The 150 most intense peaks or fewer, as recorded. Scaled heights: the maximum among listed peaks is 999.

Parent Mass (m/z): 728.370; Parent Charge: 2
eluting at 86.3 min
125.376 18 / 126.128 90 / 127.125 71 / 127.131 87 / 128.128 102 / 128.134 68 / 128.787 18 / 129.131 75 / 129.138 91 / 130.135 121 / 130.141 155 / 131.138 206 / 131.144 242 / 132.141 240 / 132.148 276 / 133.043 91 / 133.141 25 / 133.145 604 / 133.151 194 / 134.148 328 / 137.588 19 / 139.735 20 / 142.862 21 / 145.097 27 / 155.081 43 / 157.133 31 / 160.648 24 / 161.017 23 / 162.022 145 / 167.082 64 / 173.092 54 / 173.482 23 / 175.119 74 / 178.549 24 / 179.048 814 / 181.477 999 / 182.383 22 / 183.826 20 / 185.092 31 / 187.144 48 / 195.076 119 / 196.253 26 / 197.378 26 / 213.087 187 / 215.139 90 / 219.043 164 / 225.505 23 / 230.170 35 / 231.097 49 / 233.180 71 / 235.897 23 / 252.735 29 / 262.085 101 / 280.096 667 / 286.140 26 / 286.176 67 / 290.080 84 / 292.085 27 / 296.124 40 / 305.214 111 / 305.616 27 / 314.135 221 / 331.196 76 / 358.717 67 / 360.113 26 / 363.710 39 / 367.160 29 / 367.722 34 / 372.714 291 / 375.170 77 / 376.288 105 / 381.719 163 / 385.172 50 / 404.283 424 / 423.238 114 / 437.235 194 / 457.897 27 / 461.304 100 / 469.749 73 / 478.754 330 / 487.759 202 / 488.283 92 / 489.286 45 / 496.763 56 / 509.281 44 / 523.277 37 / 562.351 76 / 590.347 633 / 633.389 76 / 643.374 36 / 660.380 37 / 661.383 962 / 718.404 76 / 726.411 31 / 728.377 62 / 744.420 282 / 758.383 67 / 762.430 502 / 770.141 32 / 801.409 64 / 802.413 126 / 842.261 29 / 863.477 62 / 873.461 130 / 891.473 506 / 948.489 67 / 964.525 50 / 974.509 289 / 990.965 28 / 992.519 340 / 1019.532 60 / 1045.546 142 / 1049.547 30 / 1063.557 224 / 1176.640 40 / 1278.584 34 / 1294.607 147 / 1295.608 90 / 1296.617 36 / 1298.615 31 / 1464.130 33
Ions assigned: {"126.128": "reporter ion", "127.125": "reporter ion", "127.131": "reporter ion", "128.128": "reporter ion", "128.134": "reporter ion", "129.131": "reporter ion", "129.138": "reporter ion", "130.135": "reporter ion", "130.141": "reporter ion", "131.138": "reporter ion", "131.144": "reporter ion", "132.141": "reporter ion", "132.148": "reporter ion", "133.043": "C(cam) immonium", "133.141": "reporter ion", "133.145": "reporter ion", "133.151": "reporter ion", "134.148": "reporter ion", "145.097": "int AT-CO", "155.081": "int AT-H2O", "173.092": "int AT", "179.048": "y1", "187.144": "int LT-CO", "213.087": "int TE-H2O", "215.139": "int LT", "231.097": "int TE", "262.085": "y2-H2O", "280.096": "y2", "286.176": "int TAL", "305.214": "cleaved tag", "375.170": "y3-H2O", "376.288": "a1", "404.283": "b1", "461.304": "b2", "562.351": "a3", "590.347": "b3", "633.389": "a4", "643.374": "b4-H2O", "661.383": "b4", "744.420": "b5-H2O", "762.430": "b5", "863.477": "a6", "873.461": "b6-H2O", "891.473": "b6", "964.525": "a7", "974.509": "b7-H2O", "992.519": "b7", "1045.546": "b8-H2O", "1063.557": "b8", "1176.640": "b9"}
First choice: [+304.2071]-VGEATETALTC[+57.0215]
Est. probability: 0.99
Close rivals: none
Calculated mass: 1454.7248 Da | Intensity explained: 65% | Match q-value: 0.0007 | Neutral mass: 1454.725 Da | Cleavage: one end was not made by the enzyme | Order not fixed by the main ion series: none

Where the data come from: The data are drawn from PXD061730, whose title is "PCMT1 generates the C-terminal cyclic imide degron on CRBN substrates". The study covers Homo sapiens and Mus musculus. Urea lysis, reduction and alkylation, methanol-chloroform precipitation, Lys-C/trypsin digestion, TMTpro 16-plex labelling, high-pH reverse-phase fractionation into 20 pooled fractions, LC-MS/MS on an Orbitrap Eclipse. Conditions of this sample: run type: fraction series; material: hippocampus; tmt channels: wild type and Crbn knockout mice (4 each); fraction: 10. Enzyme: trypsin. Tandem mass spectra were obtained on Orbitrap Eclipse by means of HCD fragmentation.